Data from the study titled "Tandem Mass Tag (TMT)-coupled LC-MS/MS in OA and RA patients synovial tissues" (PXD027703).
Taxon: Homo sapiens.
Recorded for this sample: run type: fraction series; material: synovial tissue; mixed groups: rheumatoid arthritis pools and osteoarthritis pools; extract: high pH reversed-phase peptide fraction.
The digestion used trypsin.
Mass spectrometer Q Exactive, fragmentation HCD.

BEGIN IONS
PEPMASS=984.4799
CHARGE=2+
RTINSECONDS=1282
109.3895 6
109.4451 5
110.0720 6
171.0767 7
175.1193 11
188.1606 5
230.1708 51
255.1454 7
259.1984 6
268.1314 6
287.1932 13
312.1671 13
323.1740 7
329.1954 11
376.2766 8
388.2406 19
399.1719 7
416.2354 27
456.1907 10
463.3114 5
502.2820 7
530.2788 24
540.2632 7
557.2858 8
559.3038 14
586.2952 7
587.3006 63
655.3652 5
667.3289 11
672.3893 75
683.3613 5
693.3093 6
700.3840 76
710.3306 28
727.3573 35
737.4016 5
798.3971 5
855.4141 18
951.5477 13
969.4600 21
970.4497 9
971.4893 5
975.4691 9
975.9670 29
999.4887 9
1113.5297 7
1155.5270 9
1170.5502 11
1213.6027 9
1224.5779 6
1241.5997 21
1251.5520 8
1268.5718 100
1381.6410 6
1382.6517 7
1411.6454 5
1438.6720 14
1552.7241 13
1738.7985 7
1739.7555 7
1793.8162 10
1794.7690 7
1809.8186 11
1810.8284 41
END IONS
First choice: [+229.1629]-GENGLP[+15.9949]GENGAP[+15.9949]GPMGPR, 0.75
Annotated peaks:
1268.57: y(13)
700.38: b(5)
672.39: a(5)
587.30: b(4)
230.17: whole tag
727.36: y(7)
975.97: precursor-NH3++
710.33: y(7)-NH3
416.24: b(2)
530.28: b(3)
1241.60: b(11)
969.46: y(10)
388.24: a(2)
855.41: y(9)
559.30: a(4)
1438.67: y(15)
1552.72: y(16)
287.19: b(1)
312.17: y(3)-NH3
1170.55: b(10)
329.20: y(3)
175.12: y(1)
456.19: int. P[+15.9949]GPMG
1793.82: b(17)
1213.60: a(11)
999.49: b(8)
975.47: precursor-H2O++
1155.53: y(12)
557.29: y(5)
1251.55: y(13)-NH3
255.15: y(2)-NH3
1113.53: b(9)
171.08: int. P[+15.9949]G
399.17: int. P[+15.9949]GPM
502.28: a(3)
540.26: y(5)-NH3
1382.65: y(14) M+1
1381.64: y(14)
268.13: int. P[+15.9949]GP
259.20: a(1)
1224.58: b(11)-NH3
798.40: y(8)
683.36: b(5)-NH3
1411.65: b(13)